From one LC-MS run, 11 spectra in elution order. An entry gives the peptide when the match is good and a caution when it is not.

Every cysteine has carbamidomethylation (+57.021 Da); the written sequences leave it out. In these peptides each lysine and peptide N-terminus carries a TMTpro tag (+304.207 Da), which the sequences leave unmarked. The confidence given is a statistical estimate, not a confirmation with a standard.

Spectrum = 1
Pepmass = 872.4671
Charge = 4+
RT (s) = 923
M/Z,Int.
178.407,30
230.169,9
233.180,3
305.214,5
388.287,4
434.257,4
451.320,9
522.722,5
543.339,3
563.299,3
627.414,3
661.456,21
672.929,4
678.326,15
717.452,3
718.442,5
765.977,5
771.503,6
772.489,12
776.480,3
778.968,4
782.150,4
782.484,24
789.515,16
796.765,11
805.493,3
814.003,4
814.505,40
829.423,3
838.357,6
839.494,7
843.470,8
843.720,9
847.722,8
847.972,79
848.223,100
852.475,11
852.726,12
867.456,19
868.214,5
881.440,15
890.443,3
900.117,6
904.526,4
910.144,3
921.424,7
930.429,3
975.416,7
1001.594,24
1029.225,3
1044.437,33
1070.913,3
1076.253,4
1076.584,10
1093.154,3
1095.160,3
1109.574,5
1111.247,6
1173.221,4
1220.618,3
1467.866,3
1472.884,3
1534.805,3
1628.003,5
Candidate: EEDCHS[Phospho]PTSKPPKPDQPLK
Probability correct: 99%
Mods: phosphorylation on S6 | Species: Homo sapiens | Residues whose order the peaks leave open: P7-K10, P14-D15, P17-L18
Peaks accounted for: y1 = 451.320, y3 = 661.456, y4 = 789.515, y6 = 1001.594, y7++ = 717.452, y8++ = 765.977, y9 = 1628.003, y9++ = 814.505, y9+++ = 543.339, y13++ = 1173.221, y13+++ = 782.484, b1 = 434.257, b2 = 563.299, b3 = 678.326, b4 = 838.357, b5 = 975.416, b10++ = 930.429, b13+++ = 829.423, b15+++ = 900.117, y4-H2O = 771.503, y4-NH3 = 772.489, y9-H2O++ = 805.493, b6-H3PO4 = 1044.437, b6-H3PO4++ = 522.722, b10-H3PO4++ = 881.440, b10-H2O++ = 921.424, precursor-H3PO4++++ = 847.972, precursor-NH3++++ = 868.214, int(KPP) = 627.414, int(PTSK) = 718.442, int(PPKPD) = 839.494, whole tag = 305.214, precursor-H3PO4++++ M+1 = 848.223

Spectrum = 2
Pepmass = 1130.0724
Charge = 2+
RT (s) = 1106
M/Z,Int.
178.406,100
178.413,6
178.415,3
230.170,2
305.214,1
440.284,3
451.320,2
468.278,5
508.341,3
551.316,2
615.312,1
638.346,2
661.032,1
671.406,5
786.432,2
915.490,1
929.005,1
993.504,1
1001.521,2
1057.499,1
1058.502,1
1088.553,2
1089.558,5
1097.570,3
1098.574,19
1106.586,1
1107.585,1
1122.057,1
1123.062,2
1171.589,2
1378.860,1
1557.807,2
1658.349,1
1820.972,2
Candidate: YM[Oxidation]SPEQISSQDYGK as its M+2 isotope
Probability correct: 90%
Mods: oxidation on M2 | Species: Homo sapiens | Residues whose order the peaks leave open: S3-I7, S9-Q10
Peaks accounted for: y1 = 451.320, y2 = 508.341, y3 = 671.406, y4 = 786.432, y6 = 1001.521, y7 = 1088.553, b1 = 468.278, b2 = 615.312, b2-CH4SO = 551.316, b3-CH4SO = 638.346, a1 = 440.284, whole tag = 305.214, y7 M+1 = 1089.558

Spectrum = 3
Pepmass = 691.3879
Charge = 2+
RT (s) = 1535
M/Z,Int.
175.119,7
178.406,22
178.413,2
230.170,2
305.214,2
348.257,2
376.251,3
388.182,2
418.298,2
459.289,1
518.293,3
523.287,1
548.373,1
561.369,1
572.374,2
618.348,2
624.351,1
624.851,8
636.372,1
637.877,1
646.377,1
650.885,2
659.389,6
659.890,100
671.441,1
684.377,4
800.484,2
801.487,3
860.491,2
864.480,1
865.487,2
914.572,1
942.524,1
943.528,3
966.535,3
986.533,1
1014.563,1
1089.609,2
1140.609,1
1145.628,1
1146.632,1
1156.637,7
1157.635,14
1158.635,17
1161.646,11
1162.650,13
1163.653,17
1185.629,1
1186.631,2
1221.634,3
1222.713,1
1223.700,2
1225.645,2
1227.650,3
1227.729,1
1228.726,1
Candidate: AM[Oxidation]LVEITER
Probability correct: 65%
Peaks accounted for: y1 = 175.119, y4 = 518.293, b1 = 376.251, b2 = 523.287, b3 = 636.372, b5 = 864.480, y3-NH3 = 388.182, y8-CH4SO = 942.524, b2-CH4SO = 459.289, b3-CH4SO = 572.374, b4-CH4SO = 671.441, b5-CH4SO = 800.484, a1 = 348.257, precursor-CH4SO++ = 659.389, whole tag = 305.214

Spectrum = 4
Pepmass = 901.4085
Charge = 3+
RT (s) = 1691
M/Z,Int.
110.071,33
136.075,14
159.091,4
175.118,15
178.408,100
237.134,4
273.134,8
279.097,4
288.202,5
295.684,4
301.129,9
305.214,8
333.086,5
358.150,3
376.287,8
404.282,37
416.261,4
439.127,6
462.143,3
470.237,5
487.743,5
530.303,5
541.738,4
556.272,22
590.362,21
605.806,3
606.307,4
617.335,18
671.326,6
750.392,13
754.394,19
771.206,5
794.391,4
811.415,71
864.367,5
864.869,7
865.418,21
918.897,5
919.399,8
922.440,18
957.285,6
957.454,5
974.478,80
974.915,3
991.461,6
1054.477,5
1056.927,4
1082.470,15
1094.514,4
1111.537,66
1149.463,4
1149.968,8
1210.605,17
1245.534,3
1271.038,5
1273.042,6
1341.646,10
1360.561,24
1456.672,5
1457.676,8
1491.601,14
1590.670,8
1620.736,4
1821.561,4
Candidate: VWCDGCYDMVHYGHSNQLR as its M+1 isotope
Probability correct: 99%
Mods: only the fixed ones | Species: Homo sapiens | Residues whose order the peaks leave open: none
Peaks accounted for: y1 = 175.118, y2 = 288.202, y3 = 416.261, y4 = 530.303, y5 = 617.335, y6 = 754.394, y7 = 811.415, y8 = 974.478, y8++ = 487.743, y9 = 1111.537, y9++ = 556.272, y10 = 1210.605, y10++ = 605.806, y11 = 1341.646, y11++ = 671.326, y12 = 1456.672, y15++ = 918.897, y18++ = 1149.463, b1 = 404.282, b2 = 590.362, b3 = 750.392, b4 = 865.418, b5 = 922.440, b6 = 1082.470, b7 = 1245.534, b8 = 1360.561, b9 = 1491.601, b10 = 1590.670, b11++ = 864.367, y7-NH3 = 794.391, y8-NH3 = 957.454, y9-NH3 = 1094.514, a1 = 376.287, a6 = 1054.477, int(VH) = 237.134, int(HY-CO) = 273.134, int(YD) = 279.097, int(HY) = 301.129, int(CDG) = 333.086, int(HYG) = 358.150, int(CYD) = 439.127, int(WCD) = 462.143, immonium H = 110.071, immonium Y = 136.075, immonium W = 159.091, whole tag = 305.214, y10++ M+1 = 606.307, b11++ M+1 = 864.869, y15++ M+1 = 919.399, y18++ M+1 = 1149.968, y12 M+1 = 1457.676

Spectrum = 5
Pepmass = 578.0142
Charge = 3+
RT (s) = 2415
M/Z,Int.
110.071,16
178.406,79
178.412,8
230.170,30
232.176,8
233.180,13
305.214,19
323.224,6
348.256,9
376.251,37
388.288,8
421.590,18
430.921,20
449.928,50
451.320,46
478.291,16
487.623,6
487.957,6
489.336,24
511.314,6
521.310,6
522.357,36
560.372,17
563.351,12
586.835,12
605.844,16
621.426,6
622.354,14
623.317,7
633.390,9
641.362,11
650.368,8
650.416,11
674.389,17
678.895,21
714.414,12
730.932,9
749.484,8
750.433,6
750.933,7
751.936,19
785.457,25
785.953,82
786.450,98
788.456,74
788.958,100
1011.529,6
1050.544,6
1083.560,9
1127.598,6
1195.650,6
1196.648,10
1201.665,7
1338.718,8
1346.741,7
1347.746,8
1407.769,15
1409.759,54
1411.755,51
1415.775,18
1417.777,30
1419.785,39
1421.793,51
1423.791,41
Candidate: AIILFNPDAK with a sodium ion in place of a proton (+21.982 Da) (unlocalised)
Probability correct: 30%
Peaks accounted for: y1 = 451.320, y2 = 522.357, y8++ = 622.354, y9++ = 678.895, b1 = 376.251, b2 = 489.336, y3-H2O = 641.362, a1 = 348.256, whole tag = 305.214

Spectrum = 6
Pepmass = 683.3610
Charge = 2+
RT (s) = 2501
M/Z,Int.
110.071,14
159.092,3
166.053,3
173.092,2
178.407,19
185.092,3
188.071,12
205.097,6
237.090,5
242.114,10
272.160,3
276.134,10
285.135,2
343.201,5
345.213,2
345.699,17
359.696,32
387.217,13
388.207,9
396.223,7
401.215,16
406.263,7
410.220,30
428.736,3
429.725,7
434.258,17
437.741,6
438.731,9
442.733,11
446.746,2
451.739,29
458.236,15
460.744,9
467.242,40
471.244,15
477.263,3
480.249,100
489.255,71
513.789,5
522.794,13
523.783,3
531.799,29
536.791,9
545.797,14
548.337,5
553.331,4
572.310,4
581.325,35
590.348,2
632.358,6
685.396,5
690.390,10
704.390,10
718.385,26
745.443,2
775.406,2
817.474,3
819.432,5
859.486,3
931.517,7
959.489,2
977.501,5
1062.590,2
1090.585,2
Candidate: EFHTTGLAW
Probability correct: 99%
Mods: only the fixed ones | Species: Homo sapiens | Residues whose order the peaks leave open: none
Peaks accounted for: y1 = 205.097, y2 = 276.134, b1 = 434.258, b2 = 581.325, b3 = 718.385, b4 = 819.432, b4++ = 410.220, b5++ = 460.744, b6 = 977.501, b6++ = 489.255, b7 = 1090.585, b7++ = 545.797, b4-H2O++ = 401.215, b5-H2O++ = 451.739, b6-H2O = 959.489, b6-H2O++ = 480.249, b7-H2O++ = 536.791, b8-H2O++ = 572.310, a1 = 406.263, a2 = 553.331, a3 = 690.390, a7 = 1062.590, int(TGL) = 272.160, int(FH) = 285.135, int(TGLA) = 343.201, immonium H = 110.071, immonium W = 159.092

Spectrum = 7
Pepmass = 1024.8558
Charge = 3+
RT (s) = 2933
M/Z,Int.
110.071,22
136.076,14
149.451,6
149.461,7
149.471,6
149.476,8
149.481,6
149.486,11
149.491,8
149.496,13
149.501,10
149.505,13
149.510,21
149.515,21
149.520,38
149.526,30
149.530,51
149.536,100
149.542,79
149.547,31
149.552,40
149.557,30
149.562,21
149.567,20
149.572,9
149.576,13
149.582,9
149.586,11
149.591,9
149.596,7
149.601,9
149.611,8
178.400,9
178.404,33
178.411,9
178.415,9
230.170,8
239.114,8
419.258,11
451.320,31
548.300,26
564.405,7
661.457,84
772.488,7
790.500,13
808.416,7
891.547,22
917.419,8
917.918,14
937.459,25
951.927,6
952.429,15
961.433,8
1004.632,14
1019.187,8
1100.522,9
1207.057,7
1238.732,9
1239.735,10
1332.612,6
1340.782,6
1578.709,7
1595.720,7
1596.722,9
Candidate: NEPYEYGSSYTHTSFLTEPLK as its M+1 isotope
Probability correct: 99%
Mods: only the fixed ones | Species: Homo sapiens | Residues whose order the peaks leave open: P3-Y4, G7-T11, H12-T13, S14-F15
Peaks accounted for: y1 = 451.320, y2 = 564.405, y3 = 661.457, y4 = 790.500, y5 = 891.547, y6 = 1004.632, y8 = 1238.732, b1 = 419.258, b2 = 548.300, b4 = 808.416, b5 = 937.459, b6 = 1100.522, b11 = 1595.720, b13++ = 917.419, y4-H2O = 772.488, b14-H2O++ = 951.927, immonium H = 110.071, immonium Y = 136.076, b13++ M+1 = 917.918, b14-H2O++ M+1 = 952.429, y8 M+1 = 1239.735, b11 M+1 = 1596.722

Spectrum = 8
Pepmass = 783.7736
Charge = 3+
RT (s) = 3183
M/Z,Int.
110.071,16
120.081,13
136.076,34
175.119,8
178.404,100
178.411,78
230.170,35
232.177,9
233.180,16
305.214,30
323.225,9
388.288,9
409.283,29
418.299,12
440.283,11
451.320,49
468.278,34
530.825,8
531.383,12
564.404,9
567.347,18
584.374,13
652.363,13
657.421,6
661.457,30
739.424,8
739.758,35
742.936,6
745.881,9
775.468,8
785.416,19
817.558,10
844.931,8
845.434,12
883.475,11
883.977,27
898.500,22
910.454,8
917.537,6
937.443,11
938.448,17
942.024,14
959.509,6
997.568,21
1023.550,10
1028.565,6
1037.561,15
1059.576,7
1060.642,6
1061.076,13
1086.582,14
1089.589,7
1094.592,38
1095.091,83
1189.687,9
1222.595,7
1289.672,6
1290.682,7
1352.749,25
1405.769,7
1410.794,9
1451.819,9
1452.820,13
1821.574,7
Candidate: YVW[Dioxidation]LVYEQDRPLK
Probability correct: 90%
Mods: dioxidation on W3 | Species: Homo sapiens | Residues whose order the peaks leave open: Q8-D9
Peaks accounted for: y1 = 451.320, y2 = 564.404, y3 = 661.457, y4 = 817.558, y4++ = 409.283, y6 = 1060.642, y6++ = 530.825, y7 = 1189.687, y8 = 1352.749, y9 = 1451.819, b1 = 468.278, b2 = 567.347, b3 = 785.416, b4 = 898.500, b5 = 997.568, b7 = 1289.672, b10++ = 844.931, y11-NH3++ = 883.475, a1 = 440.283, immonium Y = 136.076, whole tag = 305.214, b10++ M+1 = 845.434, b7 M+1 = 1290.682, y9 M+1 = 1452.820

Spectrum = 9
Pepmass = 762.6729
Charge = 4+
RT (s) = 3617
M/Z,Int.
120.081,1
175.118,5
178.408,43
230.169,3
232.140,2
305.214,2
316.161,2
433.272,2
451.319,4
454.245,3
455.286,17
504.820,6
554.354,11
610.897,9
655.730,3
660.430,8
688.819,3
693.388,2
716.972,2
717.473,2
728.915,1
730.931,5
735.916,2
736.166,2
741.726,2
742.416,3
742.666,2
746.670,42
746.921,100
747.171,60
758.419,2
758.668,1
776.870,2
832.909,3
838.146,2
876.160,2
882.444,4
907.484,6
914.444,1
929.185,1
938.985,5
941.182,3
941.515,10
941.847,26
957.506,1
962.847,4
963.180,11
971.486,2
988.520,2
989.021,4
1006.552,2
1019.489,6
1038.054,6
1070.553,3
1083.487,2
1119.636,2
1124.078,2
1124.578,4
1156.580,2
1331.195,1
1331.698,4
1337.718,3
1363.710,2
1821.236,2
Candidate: KGDVVIVLTGW[Dioxidation]RPGSGFTNTM[Oxidation]R
Probability correct: 30%
Other contenders: KGDVVIVLTGW[Dioxidation]RP[Oxidation]GSGFTNTMR - 5%
The peaks do not settle the modification site.
Peaks accounted for (first sequence): y1 = 175.118, y10 = 1083.487, y16++ = 914.444, b3++ = 455.286, b4++ = 504.820, b5++ = 554.354, b6++ = 610.897, b7++ = 660.430, b8++ = 716.972, b12+++ = 655.730, y10-CH4SO = 1019.489, y16-CH4SO++ = 882.444, precursor-CH4SO++++ = 746.670, precursor-NH3++++ = 758.419, immonium F = 120.081, whole tag = 305.214, b8++ M+1 = 717.473, precursor-CH4SO++++ M+1 = 746.921, precursor-CH4SO++++ M+2 = 747.171, precursor-NH3++++ M+1 = 758.668

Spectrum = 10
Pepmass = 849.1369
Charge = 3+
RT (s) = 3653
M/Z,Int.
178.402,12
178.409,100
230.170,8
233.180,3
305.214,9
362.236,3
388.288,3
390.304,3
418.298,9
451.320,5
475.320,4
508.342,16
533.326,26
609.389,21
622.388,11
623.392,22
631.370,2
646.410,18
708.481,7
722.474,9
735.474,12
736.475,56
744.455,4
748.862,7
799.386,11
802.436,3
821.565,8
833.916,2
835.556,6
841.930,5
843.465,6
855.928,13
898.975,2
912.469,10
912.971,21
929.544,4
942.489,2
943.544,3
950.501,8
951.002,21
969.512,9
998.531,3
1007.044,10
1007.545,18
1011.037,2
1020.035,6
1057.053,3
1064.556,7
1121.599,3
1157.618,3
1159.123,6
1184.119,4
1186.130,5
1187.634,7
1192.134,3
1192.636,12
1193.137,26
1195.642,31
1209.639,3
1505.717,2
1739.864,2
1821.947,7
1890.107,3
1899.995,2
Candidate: IDLPAENSNSETIIITGK + a sodium ion in place of a proton (+21.982 Da) (site open)
Probability correct: 90%
Species: Homo sapiens
Peaks accounted for: y1 = 451.320, y2 = 508.342, y3 = 609.389, y4 = 722.474, y5 = 835.556, y15 = 1899.995, y15++ = 950.501, y16++ = 1007.044, y17++ = 1064.556, b1 = 418.298, b2 = 533.326, b3 = 646.410, b6 = 943.544, y16-NH3++ = 998.531, a1 = 390.304, precursor-NH3+++ = 843.465, whole tag = 305.214, y16++ M+1 = 1007.545

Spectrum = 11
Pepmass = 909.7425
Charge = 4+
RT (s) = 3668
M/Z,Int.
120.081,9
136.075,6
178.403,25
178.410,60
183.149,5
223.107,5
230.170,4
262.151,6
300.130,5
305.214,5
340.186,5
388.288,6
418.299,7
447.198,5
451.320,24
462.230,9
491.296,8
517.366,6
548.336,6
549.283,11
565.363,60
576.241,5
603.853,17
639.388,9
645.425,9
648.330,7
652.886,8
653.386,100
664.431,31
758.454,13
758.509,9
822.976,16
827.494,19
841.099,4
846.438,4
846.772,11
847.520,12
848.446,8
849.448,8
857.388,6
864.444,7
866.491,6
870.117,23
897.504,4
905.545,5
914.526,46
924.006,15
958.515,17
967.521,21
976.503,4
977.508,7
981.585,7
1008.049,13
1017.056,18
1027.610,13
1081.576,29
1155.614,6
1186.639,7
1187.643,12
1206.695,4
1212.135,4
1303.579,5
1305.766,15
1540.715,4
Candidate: EDKPQVPLESDSVEFNNAISYVNK as its M+1 isotope
Probability correct: 98%
Mods: only the fixed ones | Species: Homo sapiens | Residues whose order the peaks leave open: E1-D2, P4-Q5, P7-L8, F15-N16, N17-A18
Peaks accounted for: y1 = 451.320, y2 = 565.363, y3 = 664.431, y4 = 827.494, y5 = 914.526, y6 = 1027.610, b2 = 549.283, b3 = 981.585, b3++ = 491.296, b5 = 1206.695, b5++ = 603.853, b6 = 1305.766, b6++ = 653.386, b8++ = 758.454, b9++ = 822.976, b10++ = 866.491, b11++ = 924.006, b12++ = 967.521, b13++ = 1017.056, b14++ = 1081.576, b16++ = 1212.135, y2-NH3 = 548.336, y5-NH3 = 897.504, b12-H2O++ = 958.515, b13-H2O++ = 1008.049, int(NNA) = 300.130, int(PLE) = 340.186, int(FNNA) = 447.198, immonium F = 120.081, immonium Y = 136.075, whole tag = 305.214

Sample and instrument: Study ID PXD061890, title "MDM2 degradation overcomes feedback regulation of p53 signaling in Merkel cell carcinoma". Species sampled: Homo sapiens. The proteins underwent trypsin digestion. Fragmentation by HCD; spectra measured on Orbitrap Fusion Lumos.